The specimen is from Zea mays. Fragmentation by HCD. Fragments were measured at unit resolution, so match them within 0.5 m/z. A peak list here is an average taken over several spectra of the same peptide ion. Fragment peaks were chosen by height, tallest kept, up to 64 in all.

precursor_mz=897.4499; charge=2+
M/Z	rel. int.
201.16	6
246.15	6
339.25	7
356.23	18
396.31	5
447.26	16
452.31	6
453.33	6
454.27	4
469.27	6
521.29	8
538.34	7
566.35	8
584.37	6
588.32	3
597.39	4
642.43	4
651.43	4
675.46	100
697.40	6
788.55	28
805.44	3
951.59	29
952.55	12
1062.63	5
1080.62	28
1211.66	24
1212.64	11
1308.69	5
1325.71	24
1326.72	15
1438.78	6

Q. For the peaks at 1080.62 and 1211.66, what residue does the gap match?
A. The difference is 131.04, which corresponds to methionine (M), residue mass 131.04.

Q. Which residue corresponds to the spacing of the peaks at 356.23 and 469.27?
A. That is a gap of 113.04, so it matches leucine or isoleucine (L/I) (residue mass 113.08).

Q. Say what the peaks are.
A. y2 +VK (246.15) | y5 +GGS (447.26) | y7 +PM (675.46) | y8 +L (788.55) | y9 +Y (951.59) | y10 +E (1080.62) | y11 +M (1211.66) | y12 +N (1325.71) | y13 +L (1438.78) | y15++ +GN (805.44) | b4 (356.23) | b5 +L (469.27) | y10-H2O (1062.63) | y11-H2O++ (597.39) | y12-NH3 (1308.69) | b4-NH3 (339.25) | b5-NH3 (452.31) | b6-NH3 (566.35) | b7-NH3 (697.40) | y9 iso1 (952.55) | y11 iso1 (1212.64) | y12 iso1 (1326.72)

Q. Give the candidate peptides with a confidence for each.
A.
  IAGNLNMEYLPMGGSVK	0.99

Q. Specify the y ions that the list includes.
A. y2, y5, y7, y8, y9, y10, y11, y12, y13 and y15.

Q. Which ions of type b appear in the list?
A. b4 and b5.

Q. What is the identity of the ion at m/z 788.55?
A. That's y8 at m/z 788.55, in other words the last 8 residues (LPMGGSVK), charge 1+.